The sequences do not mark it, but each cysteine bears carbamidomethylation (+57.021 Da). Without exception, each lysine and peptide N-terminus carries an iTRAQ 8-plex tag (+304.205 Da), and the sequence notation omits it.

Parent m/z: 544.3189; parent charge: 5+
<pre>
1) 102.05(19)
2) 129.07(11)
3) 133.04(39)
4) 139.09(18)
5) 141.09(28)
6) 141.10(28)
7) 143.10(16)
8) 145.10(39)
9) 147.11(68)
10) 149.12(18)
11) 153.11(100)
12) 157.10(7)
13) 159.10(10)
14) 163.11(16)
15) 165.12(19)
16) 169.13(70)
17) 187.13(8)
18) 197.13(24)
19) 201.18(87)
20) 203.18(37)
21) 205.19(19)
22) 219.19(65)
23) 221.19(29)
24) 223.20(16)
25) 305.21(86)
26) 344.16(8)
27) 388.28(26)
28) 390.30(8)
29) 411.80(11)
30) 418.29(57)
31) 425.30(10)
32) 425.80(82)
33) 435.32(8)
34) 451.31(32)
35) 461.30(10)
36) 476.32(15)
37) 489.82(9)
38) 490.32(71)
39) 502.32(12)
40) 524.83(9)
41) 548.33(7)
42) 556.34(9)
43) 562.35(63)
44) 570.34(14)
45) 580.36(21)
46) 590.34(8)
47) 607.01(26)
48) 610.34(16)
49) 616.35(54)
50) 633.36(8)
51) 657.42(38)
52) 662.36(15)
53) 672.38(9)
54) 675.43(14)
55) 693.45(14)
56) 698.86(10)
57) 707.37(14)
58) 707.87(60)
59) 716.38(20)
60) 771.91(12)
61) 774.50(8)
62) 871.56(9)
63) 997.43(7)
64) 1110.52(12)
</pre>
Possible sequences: no confident match
Precursor neutral mass: 2716.558 Da

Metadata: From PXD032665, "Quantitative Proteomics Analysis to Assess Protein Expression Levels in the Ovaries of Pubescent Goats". Source organism: Capra hircus. Conditions of this sample: strain: Anhui white goat; material: ovary; itraq mix: prepubertal and pubertal ovaries. The proteins had been digested by trypsin. Source instrument: Q Exactive HF.